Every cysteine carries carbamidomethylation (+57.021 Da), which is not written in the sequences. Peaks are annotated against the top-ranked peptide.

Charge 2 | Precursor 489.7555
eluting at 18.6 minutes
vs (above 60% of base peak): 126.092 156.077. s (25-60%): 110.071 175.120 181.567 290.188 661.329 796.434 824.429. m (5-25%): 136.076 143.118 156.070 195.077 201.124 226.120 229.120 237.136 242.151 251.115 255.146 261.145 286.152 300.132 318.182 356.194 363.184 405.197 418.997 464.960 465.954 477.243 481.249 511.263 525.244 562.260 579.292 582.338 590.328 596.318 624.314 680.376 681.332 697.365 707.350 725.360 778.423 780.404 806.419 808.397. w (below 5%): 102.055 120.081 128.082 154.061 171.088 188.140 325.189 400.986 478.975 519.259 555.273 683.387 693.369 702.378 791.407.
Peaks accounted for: immonium F (120.08), immonium K(ac)-17 (126.09), a1 (143.12), y1 (175.12), a2 (290.19), b2 (318.18), y5 (562.26), y6 (661.33), y7 (808.40)
Sequence: K(ac)FVGNTDR
Chance of being right: 98%
Other contenders: none
Mods: acetylation on K1
Theoretical neutral mass: 977.4930 Da
Precursor error: +3.5 ppm
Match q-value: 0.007
Protein: Long-chain-fatty-acid--CoA ligase 1 (FAA1, P30624)
Protein's organism: Saccharomyces cerevisiae
Termini: one end was not made by the enzyme
Residues whose order the peaks leave open: G4-D7

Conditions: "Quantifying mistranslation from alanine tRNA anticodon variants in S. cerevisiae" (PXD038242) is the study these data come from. The sample originates from Saccharomyces cerevisiae. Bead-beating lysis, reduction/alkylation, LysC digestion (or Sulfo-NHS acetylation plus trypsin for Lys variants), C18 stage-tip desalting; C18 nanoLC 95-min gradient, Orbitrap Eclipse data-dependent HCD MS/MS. Sample conditions: material: cells; medium: medium lacking leucine and uracil. The sample was digested using trypsin. Run on Orbitrap Eclipse, fragmented with HCD.